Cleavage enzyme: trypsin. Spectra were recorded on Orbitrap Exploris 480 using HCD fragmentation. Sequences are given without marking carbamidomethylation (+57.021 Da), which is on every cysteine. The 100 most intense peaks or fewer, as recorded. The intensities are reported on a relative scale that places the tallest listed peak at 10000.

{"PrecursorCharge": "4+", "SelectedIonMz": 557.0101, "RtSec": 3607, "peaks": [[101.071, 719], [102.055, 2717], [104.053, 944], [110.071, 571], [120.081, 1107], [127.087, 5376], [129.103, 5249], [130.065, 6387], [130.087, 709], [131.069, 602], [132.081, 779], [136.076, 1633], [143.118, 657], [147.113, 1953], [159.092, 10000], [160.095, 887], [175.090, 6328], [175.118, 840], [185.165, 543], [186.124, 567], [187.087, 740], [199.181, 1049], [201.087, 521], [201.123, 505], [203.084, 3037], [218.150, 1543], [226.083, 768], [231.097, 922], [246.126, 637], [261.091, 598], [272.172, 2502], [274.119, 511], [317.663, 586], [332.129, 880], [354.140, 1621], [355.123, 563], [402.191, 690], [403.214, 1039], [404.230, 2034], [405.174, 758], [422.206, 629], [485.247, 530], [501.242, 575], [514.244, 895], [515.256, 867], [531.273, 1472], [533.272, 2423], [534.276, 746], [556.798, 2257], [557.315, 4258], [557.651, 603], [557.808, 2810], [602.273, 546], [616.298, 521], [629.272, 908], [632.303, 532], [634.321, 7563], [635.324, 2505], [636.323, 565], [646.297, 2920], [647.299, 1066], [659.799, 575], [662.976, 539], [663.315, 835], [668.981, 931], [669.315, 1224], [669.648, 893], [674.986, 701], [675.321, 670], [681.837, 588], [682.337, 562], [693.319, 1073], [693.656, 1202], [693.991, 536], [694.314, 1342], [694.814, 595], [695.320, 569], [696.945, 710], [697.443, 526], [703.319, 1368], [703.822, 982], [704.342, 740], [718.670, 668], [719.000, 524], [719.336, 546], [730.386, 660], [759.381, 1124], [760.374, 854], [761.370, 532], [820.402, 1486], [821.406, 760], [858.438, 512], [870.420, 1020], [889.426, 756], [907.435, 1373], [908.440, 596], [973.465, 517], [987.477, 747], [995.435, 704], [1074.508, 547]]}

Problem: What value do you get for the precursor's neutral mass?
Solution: 2224.011 Da, the result of (m/z minus 1.00728) times 4.

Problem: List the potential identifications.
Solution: AMETGKDGKEAAESWTEWAK
How sure: very strong, 99%
Other possibilities: none found

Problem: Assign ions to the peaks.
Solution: {"159.092": "immonium W", "634.321": "y5", "175.090": "a2", "129.103": "y1-H2O", "203.084": "b2", "102.055": "immonium E", "635.324": "y5 iso1", "533.272": "y4", "404.230": "y3", "147.113": "y1", "218.150": "y2", "820.402": "y6", "907.435": "y7", "703.319": "b14²⁺", "694.314": "b14-H2O²⁺", "703.822": "b14²⁺ iso1", "104.053": "immonium M", "231.097": "internal-ET", "160.095": "immonium W iso1", "332.129": "b3", "515.256": "y4-H2O", "821.406": "y6 iso1", "889.426": "y7-H2O", "534.276": "y4 iso1", "130.087": "y1-NH3", "995.435": "b18-H2O²⁺", "674.986": "y18³⁺", "402.191": "y6-NH3²⁺", "675.321": "y18³⁺ iso1", "718.670": "y19³⁺", "246.126": "internal-SW-CO", "261.091": "internal-ME", "908.440": "y7 iso1", "694.814": "b14-H2O²⁺ iso1", "317.663": "y5²⁺", "659.799": "b13²⁺", "695.320": "b14-H2O²⁺ iso2", "186.124": "internal-GK", "636.323": "y5 iso2", "719.336": "y19³⁺ iso2", "719.000": "y19³⁺ iso1", "201.087": "internal-EA", "274.119": "internal-SW", "201.123": "y2-NH3"}

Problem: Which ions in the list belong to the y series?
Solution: y1, y2, y3, y4, y5, y6, y7, y18 and y19.